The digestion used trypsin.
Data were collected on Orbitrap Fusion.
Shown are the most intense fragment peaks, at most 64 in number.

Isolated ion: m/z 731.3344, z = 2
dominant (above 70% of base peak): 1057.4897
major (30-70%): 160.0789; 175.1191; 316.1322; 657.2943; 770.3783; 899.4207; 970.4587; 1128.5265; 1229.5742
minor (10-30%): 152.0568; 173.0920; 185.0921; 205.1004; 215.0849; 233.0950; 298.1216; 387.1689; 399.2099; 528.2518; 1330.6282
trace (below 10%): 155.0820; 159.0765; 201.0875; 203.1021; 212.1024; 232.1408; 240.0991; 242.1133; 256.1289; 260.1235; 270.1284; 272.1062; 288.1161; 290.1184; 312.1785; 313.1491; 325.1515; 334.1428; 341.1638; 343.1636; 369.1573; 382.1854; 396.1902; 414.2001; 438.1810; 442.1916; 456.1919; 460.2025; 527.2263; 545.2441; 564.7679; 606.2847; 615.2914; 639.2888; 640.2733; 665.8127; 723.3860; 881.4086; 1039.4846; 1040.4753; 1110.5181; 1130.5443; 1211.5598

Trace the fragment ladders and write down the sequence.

The neutral mass calculated from the precursor m/z 731.3344 and charge 2+ is 1460.654 Da.

y ions read from the C-terminal end; the starting point is water plus a proton (19.018):
y1 175.1191: +156.1013 = R
y2 312.1785: +137.0594 = H
y3 399.2099: +87.0314 = S
y4 528.2518: +129.0419 = E
y5 657.2943: +129.0425 = E
y6 770.3783: +113.0840 = L/I
y7 899.4207: +129.0424 = E
y8 970.4587: +71.0380 = A
y9 1057.4897: +87.0310 = S
y10 1128.5265: +71.0368 = A
y11 1229.5742: +101.0477 = T
y12 1330.6282: +101.0540 = T
Mass difference, last y ion to MH+: 131.03 = M

b ladder as read from the N-terminus, with a proton (1.007) as the base:
b2 233.0950: +232.0877 = tentatively M + T, order unknown
b3 334.1428: +101.0478 = T

MTTASAEIEESHR matches; calculated mass 1460.657 Da. Note that the steps do not separate L from I.

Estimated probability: 99%
Ion assignments:
int TA-H2O: 155.0820
int AS: 159.0765
int TA: 173.0920
y1: 175.1191
int TT-H2O: 185.0921
int AE: 201.0875
int TT: 203.1021
a2: 205.1004
b2-H2O: 215.0849
b2: 233.0950
int TAS-H2O: 242.1133
int TAS: 260.1235
int SAE: 288.1161
y2: 312.1785
b3-H2O: 316.1322
b3: 334.1428
y3-NH3: 382.1854
b4-H2O: 387.1689
y3: 399.2099
y4: 528.2518
y10^2: 564.7679
y11-H2O^2: 606.2847
y11^2: 615.2914
y5-H2O: 639.2888
y5-NH3: 640.2733
y5: 657.2943
y12^2: 665.8127
y6: 770.3783
y7-H2O: 881.4086
y7: 899.4207
y8: 970.4587
y9-H2O: 1039.4846
y9: 1057.4897
y10-H2O: 1110.5181
y10: 1128.5265
y11-H2O: 1211.5598
y11: 1229.5742
y12: 1330.6282